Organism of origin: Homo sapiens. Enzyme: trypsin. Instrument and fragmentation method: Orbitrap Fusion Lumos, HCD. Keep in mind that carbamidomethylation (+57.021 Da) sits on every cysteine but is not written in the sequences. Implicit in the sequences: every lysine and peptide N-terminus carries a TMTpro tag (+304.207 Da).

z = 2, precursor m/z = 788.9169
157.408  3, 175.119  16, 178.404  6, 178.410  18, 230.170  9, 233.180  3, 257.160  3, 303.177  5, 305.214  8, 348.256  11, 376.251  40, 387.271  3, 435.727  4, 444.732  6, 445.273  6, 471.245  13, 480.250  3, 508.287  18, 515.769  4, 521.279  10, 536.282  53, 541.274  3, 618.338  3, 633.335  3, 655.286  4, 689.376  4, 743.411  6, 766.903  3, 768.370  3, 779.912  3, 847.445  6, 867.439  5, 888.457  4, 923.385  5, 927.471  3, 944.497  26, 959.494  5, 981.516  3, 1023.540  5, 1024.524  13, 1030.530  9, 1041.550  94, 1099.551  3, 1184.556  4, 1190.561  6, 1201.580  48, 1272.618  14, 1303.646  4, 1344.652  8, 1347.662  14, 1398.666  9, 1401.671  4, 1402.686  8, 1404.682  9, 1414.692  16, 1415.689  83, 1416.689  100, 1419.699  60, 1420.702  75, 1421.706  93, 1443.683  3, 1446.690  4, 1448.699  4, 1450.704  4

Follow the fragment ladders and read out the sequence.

In neutral form, the 2+ precursor at m/z 788.9169 has a mass of 1575.819 Da.

y ions read from the C-terminal end; the starting point is water plus a proton (19.018):
y1 175.119: +156.101 = R
y3 387.271: +212.152 = possibly L/I + V
y5 618.338: +231.067 = possibly A + C(+57.02)
y6 689.376: +71.038 = A
y8 847.445: +158.069 = possibly A + S, or G + T
y9 944.497: +97.052 = P
y10 1041.550: +97.053 = P
y11 1201.580: +160.030 = C(+57.02)
From the last y ion to the intact peptide (MH+): 375.25 = A with the terminal +304.21

With a proton (1.007) as the starting point, the b ladder from the N-terminus reads:
b1 376.251: +375.244 = A with the terminal +304.21
b2 536.282: +160.031 = C(+57.02)
b3 633.335: +97.053 = P
b 888.457: +255.122 = a stretch that the mass alone does not identify
b 959.494: +71.037 = A
b 1030.530: +71.036 = A
b 1190.561: +160.031 = C(+57.02)
b 1303.646: +113.085 = L/I
From the end of the b ladder to the whole peptide (MH+, less water): 255.17 = possibly R + V

Between the cleavages of b 1303.646 and y 175.119, by the precursor mass: 99.07 = V

The steps fix ACPP[158.069 Da]AACLVR, where a mass stands for residues that they leave open. L stands for leucine or isoleucine, which have the same mass.

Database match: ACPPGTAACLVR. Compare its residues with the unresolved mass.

GT weighs 158.069, for the gap of 158.069.
Peptide mass: 1575.819 Da (calculated).

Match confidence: almost certain, 99%
Peaks accounted for: 1041.550 is y10; 536.282 is b2; 1201.580 is y11; 376.251 is b1; 944.497 is y9; 508.287 is a2; 175.119 is y1; 1024.524 is y10-NH3; 348.256 is a1; 521.279 is y10(2+); 1030.530 is b8; 305.214 is tag ion; 847.445 is y8; 1190.561 is b9; 1023.540 is y10-H2O; 959.494 is b7; 888.457 is b6; 689.376 is y6; 1303.646 is b10; 1184.556 is y11-NH3; 618.338 is y5; 257.160 is y2-NH3; 387.271 is y3; 779.912 is precursor-H2O(2+); 927.471 is y9-NH3; 633.335 is b3